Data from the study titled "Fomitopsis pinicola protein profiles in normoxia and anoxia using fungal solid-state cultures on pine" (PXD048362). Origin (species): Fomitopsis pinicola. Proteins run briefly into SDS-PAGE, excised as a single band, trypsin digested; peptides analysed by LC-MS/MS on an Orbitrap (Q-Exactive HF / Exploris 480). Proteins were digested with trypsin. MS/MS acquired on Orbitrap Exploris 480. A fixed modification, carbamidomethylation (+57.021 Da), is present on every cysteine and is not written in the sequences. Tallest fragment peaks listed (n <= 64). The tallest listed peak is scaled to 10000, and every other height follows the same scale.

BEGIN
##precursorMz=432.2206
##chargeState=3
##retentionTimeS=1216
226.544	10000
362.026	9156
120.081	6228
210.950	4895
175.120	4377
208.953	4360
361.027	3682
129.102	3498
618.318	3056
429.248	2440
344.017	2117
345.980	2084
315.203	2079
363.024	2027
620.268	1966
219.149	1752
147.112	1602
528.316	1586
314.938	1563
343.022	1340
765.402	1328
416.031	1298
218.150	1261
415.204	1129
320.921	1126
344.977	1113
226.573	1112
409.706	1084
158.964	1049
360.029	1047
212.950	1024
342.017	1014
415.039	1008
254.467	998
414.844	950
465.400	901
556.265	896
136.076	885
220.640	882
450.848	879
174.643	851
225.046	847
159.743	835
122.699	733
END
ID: KM[Oxidation]GATDFVNPAK
Probability: 99%
Modified residues: oxidation on M2
Formula: C56H91N15O18S
Precursor mass error: +1.0 ppm
Cleavages seen: 6 of 11
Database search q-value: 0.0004
Source protein: S-(hydroxymethyl)glutathione dehydrogenase (FOMPIDRAFT_1022702, S8EE42)
Location: 235-246
Residues whose order the peaks leave open: K1-D6
Fragment assignments: immonium F = 120.08, y1-18 = 129.10, y1 = 147.11, y2 = 218.15, y3 = 315.20, y4 = 429.25, y5 = 528.32, b6 = 620.27